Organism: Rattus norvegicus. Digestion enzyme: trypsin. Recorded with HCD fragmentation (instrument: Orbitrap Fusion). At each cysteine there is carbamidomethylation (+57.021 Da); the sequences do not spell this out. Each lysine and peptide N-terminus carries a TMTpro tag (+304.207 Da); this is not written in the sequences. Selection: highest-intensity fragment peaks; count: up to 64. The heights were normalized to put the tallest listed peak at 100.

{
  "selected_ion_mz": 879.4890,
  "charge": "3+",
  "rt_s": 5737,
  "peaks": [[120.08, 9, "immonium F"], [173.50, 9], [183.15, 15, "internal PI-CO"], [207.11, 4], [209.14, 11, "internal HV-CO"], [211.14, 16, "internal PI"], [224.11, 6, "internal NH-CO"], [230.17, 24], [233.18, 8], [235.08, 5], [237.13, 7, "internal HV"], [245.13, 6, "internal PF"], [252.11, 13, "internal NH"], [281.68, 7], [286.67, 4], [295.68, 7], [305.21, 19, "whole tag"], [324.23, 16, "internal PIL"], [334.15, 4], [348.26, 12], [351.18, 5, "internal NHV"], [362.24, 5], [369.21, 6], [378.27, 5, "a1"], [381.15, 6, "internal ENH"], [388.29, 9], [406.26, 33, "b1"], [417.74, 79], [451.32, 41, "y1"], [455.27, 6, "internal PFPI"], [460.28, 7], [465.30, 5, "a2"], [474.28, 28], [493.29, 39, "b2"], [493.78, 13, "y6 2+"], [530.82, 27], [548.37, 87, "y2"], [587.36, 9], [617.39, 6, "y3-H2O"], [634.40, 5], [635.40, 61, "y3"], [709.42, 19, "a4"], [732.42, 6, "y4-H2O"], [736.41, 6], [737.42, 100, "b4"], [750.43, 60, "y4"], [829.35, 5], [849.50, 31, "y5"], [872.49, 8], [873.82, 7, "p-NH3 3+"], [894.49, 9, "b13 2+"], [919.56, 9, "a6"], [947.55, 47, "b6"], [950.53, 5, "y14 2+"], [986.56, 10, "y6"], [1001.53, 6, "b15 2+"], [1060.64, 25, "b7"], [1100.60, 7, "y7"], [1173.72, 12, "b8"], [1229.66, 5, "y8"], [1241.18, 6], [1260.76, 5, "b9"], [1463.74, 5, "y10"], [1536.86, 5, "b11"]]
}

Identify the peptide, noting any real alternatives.
TSPFPILLSFENHVDSPK (99%)

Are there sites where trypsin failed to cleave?
Count: 0.

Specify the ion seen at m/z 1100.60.
m/z 1100.60 is identified as y7, representing the last 7 residues (NHVDSPK), charge 1+.